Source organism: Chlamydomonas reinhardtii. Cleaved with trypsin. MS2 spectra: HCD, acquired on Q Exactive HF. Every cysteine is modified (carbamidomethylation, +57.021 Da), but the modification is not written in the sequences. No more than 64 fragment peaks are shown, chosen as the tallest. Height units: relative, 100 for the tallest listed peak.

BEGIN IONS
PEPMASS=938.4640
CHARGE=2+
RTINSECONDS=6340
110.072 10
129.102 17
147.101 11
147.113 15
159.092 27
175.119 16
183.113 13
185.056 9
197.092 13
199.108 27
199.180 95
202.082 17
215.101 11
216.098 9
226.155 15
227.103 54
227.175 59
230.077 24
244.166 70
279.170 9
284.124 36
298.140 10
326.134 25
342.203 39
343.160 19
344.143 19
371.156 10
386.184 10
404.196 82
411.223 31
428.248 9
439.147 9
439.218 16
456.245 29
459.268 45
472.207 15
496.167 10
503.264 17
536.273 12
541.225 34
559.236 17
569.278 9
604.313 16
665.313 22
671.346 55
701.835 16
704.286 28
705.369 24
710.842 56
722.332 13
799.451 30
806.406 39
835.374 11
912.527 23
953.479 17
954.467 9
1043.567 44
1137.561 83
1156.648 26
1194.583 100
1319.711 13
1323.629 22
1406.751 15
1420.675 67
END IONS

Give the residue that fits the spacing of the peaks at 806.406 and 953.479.
Gap of 147.073 observed, consistent with residue mass 147.068 for phenylalanine (F).

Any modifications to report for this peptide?
Nope.

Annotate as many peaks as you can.
  1194.583 y11
  199.180 a2
  1137.561 y10
  404.196 y3
  244.166 y2
  1420.675 y13
  227.175 b2
  710.842 y13²⁺
  227.103 int. PE
  806.406 y7
  342.203 b3
  284.124 int. PEG
  456.245 b4
  199.108 int. PE-CO
  230.077 int. DN
  1323.629 y12
  665.313 b6-NH3
  343.160 int. LDN
  129.102 y1-H2O
  503.264 y4
  953.479 y8
  202.082 int. DN-CO
  439.218 b4-NH3
  701.835 y13-H2O²⁺
  604.313 y5
  226.155 y2-H2O
  147.113 y1
  722.332 b7-NH3
  536.273 b5-NH3
  371.156 int. EGPS
  386.184 y3-H2O
  428.248 a4

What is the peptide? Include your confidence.
LLDNPEGPSFTTTVCPK [near certain]

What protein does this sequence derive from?
Fibrocystin-L (CHLRE_07g340450v5, A0A2K3DKH4), residues 2691 to 2707.